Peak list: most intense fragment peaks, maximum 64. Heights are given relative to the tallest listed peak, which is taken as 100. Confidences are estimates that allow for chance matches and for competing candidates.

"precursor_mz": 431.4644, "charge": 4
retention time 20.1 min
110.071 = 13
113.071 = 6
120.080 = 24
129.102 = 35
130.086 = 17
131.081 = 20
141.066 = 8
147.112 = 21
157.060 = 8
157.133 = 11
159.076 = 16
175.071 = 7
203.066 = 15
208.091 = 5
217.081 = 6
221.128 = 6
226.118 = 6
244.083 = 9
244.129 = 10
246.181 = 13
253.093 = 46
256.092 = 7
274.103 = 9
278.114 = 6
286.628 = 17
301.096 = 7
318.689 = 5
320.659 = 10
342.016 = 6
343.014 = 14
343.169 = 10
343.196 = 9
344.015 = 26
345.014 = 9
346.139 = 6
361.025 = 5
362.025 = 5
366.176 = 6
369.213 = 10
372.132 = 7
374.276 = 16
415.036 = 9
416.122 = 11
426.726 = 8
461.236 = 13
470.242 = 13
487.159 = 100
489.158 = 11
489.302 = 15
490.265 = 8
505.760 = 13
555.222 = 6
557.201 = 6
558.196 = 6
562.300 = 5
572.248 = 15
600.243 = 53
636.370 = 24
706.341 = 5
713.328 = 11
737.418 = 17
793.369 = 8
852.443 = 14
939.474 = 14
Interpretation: AM(diox)HDIIASDTFDKVK - fairly confident
Molecular formula: C74H119N19O26S
Calculated mass: 1721.8294 Da
Precursor mass error: -0.5 ppm
Matched intensity: 76%
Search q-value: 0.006
Protein's organism: Escherichia coli
Observed mass: 1721.828 Da
Assignments: 110.07 is Imm-H; 120.08 is Imm-F; 129.10 is y1-H2O; 130.09 is y1-NH3; 131.08 is int. AS-CO; 141.07 is int. AS-H2O; 147.11 is y1; 159.08 is int. AS; 175.07 is int. SD-CO; 203.07 is int. SD; 217.08 is int. DT; 244.08 is b4(2+); 244.13 is int. DK; 246.18 is y2; 253.09 is int. HD; 256.09 is int. ASD-H2O; 274.10 is int. ASD; 301.10 is int. M(diox)H; 318.69 is y5(2+); 343.20 is int. DKV; 366.18 is int. HDI; 369.21 is y6(2+); 372.13 is b3; 374.28 is y3; 416.12 is int. M(diox)HD; 426.73 is y7(2+); 461.24 is y8-H2O(2+); 470.24 is y8(2+); 487.16 is b4; 489.30 is y4; 490.27 is int. FDKV; 505.76 is y9(2+); 562.30 is y10(2+); 572.25 is a5; 600.24 is b5; 636.37 is y5; 713.33 is b6; 737.42 is y6; 852.44 is y7; 939.47 is y8

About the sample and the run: Origin (species): Escherichia coli. Digested with trypsin. Instrument used: Orbitrap Astral.